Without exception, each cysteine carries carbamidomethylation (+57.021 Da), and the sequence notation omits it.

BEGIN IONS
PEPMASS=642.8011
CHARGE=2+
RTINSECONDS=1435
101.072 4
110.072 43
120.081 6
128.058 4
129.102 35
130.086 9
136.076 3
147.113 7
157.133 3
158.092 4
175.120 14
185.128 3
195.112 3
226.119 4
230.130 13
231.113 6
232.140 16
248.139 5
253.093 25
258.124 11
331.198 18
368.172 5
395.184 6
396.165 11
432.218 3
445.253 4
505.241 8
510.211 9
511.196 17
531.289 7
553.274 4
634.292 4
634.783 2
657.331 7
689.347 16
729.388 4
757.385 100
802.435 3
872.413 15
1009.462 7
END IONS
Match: QFHDPEVAEGR
Confidence in the match: 99%
Elemental formula: C55H81N17O19; Calculated mass: 1283.5895 Da; Cleavages seen: 7 of 10; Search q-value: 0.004; Protein match: H(+)-exporting diphosphatase (LMXM_30_1220, E9B1S0); Protein positions: 648-658
Identified fragments:
757.39 → y7
110.07 → Imm-H
253.09 → internal HD
511.20 → b4-NH3
232.14 → y2
872.41 → y8
175.12 → y1
258.12 → b2-H2O
396.17 → b3-NH3
510.21 → b4-H2O
505.24 → y9++
531.29 → y5
1009.46 → y9
120.08 → Imm-F
395.18 → b3-H2O
248.14 → a2
158.09 → y1-NH3
101.07 → a1
634.29 → prec-NH3++
432.22 → y4

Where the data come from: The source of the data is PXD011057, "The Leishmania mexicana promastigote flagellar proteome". The sample was taken from Leishmania mexicana MHOM/GT/2001/U1103. The study defines the protein composition of the Leishmania mexicana promastigote flagellum. Promastigotes were deflagellated by calcium shock and mechanical shearing; isolated flagella and deflagellated cell bodies were each split into detergent-soluble and detergent-insoluble fractions, and the four fractions were compared by label-free spectral index quantitation (SINQ) to find proteins enriched in each. Experimental condition: run type: fraction series; time: promastigote stage; material: deflagellated cell bodies; extract: detergent-soluble (1% octylglucoside supernatant); fraction: gel slice 3. Digestion protease: trypsin. MS used: Q Exactive.